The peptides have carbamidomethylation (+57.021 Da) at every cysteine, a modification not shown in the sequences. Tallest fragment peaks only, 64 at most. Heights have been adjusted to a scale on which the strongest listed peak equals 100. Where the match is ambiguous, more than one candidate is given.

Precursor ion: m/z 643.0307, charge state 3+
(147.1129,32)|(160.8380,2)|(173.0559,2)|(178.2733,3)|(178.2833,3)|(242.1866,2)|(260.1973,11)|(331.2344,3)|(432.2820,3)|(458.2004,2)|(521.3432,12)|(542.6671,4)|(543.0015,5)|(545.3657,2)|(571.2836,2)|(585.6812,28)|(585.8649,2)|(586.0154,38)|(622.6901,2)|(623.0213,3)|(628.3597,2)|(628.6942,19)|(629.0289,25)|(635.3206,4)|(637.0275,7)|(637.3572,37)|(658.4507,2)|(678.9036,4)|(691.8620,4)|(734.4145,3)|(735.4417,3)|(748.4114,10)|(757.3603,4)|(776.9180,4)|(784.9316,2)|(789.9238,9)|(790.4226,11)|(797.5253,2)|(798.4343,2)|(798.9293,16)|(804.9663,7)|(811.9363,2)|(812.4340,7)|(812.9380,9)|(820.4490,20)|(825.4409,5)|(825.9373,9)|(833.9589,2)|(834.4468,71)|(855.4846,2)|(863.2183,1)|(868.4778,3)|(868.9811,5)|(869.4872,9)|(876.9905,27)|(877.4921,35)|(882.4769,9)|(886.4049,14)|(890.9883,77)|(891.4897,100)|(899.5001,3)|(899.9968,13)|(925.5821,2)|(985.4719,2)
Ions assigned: y1 +K 147.1129; y2 +L 260.1973; y3 +A 331.2344; y4 +T 432.2820; y5 +L 545.3657; y6 +I 658.4507; y9^2+ +VQR 521.3432; y10^2+ +E 585.8649; y11^2+ +W 678.9036; y12^2+ +L 735.4417; y13^3+ +R 542.6671; y14^3+ +E 585.6812; b1 +(carb)-E 173.0559; b3 +ER 458.2004; b4 +L 571.2836; b5 +W 757.3603; b6 +E 886.4049; b7 +V 985.4719; b9^2+ +QR 635.3206; b10^2+ +I 691.8620; b11^2+ +L 748.4114; b12^2+ +T 798.9293; b13^2+ +A 834.4468; b14^2+ +L 890.9883; y2-H2O 242.1866; y7-NH3 797.5253; y8-NH3 925.5821; b12-H2O^2+ 789.9238; b12-NH3^2+ 790.4226; b13-H2O^2+ 825.4409; b13-NH3^2+ 825.9373; b14-NH3^2+ 882.4769; p-H2O^3+ 637.0275; p-NH3^3+ 637.3572; y13^3+ M+1 543.0015; y14^3+ M+1 586.0154; b14^2+ M+1 891.4897
Putative IDs:
* (carb)-EERLWEVQRILTALK: 0.65
Neutral mass: 1926.070 Da

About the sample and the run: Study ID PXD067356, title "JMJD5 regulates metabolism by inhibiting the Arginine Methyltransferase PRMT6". The study covers Homo sapiens and Mus musculus. Protein cleavage by trypsin. Fragmentation was carried out by HCD, with Orbitrap Fusion Lumos as the instrument.